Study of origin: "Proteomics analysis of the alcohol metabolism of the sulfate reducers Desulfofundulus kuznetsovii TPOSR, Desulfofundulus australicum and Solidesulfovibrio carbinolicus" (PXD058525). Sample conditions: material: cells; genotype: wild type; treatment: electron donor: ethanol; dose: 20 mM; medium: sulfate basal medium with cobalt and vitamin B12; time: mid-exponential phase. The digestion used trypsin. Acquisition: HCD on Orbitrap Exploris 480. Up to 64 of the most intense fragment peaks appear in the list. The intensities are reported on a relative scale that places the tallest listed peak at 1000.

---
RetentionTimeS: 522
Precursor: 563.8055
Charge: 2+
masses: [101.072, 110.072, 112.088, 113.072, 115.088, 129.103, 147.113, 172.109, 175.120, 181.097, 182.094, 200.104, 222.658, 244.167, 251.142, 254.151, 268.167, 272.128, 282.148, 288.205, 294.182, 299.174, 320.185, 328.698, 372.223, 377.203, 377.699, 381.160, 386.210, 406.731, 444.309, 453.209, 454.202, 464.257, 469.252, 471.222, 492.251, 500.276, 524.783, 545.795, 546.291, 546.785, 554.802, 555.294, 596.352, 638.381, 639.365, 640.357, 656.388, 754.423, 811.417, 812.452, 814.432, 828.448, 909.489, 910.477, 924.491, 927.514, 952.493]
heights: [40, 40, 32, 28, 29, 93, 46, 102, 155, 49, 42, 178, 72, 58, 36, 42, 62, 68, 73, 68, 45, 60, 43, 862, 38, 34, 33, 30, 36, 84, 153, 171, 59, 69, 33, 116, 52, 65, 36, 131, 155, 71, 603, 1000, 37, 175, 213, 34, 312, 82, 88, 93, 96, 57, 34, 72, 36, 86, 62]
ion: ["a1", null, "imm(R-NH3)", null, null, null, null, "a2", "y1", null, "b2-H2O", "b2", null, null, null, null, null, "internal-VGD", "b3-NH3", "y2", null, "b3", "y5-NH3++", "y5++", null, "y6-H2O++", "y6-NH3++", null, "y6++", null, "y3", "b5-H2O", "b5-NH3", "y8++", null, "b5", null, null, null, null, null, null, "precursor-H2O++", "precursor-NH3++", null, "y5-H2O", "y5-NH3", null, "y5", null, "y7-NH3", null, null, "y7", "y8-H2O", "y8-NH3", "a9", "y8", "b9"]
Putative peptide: QAVGDPDRIR (confidence 0.99)
Mods: none
Chemical formula: C46H79N17O16
Calculated mass: 1125.5891 Da
Explained intensity: 76%
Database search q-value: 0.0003
Observed mass: 1125.596 Da
Order not fixed by the main ion series: Q1-A2, P6-D7